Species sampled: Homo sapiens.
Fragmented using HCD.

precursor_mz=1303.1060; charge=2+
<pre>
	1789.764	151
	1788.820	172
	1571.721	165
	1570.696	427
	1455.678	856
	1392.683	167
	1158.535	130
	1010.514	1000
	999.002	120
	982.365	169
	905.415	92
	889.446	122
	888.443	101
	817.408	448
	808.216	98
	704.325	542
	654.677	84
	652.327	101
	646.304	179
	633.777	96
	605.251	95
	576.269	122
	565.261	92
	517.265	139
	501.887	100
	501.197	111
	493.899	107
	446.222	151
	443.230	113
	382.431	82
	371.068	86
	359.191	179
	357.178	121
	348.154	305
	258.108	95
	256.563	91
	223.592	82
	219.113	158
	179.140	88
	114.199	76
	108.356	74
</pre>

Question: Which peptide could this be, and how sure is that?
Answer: FAEVEQIAFDPSNM[Oxidation]PPGIEASPDK
How sure: confident, 99%
Competing matches: -

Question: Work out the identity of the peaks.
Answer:
mz,ion
219.113,b2
258.108,internal EQ
348.154,b3
357.178,internal VEQ
359.191,y3
446.222,y4
517.265,y5
576.269,b5
646.304,y6
704.325,b6
817.408,b7
888.443,b8
1010.514,y10
1455.678,y14
1570.696,y15
1788.820,y17

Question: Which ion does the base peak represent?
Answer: The annotation at m/z 1010.514 is y10, which stands for the last 10 residues (PPGIEASPDK), charge 1+.